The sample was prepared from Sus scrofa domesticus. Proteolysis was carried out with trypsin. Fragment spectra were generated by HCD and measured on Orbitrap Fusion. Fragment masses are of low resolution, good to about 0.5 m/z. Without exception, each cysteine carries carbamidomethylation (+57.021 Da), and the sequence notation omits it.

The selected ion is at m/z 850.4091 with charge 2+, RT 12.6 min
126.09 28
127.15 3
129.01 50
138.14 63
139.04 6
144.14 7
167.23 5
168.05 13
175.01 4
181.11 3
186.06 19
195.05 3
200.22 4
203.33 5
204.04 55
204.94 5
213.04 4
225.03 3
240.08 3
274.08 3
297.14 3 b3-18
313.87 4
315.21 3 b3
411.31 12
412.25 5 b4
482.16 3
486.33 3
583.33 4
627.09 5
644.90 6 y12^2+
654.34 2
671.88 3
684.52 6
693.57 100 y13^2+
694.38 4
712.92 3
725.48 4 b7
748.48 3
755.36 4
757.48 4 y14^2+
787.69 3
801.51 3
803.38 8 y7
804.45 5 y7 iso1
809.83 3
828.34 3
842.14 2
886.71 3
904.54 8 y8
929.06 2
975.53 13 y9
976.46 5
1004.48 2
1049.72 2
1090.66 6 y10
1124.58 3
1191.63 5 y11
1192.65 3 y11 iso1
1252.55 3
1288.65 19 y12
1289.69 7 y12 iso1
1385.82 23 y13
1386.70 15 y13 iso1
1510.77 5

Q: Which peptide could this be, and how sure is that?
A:
#1 DAKPPTDATPTAQACR 0.99

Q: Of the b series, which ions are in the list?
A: b3, b4 and b7.

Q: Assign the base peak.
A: The peak at m/z 693.57 is assigned to y13^2+, which represents the last 13 residues (PPTDATPTAQACR), charge 2+.

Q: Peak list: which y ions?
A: y7, y8, y9, y10, y11, y12, y13 and y14.

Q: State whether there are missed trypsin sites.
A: Count: 0.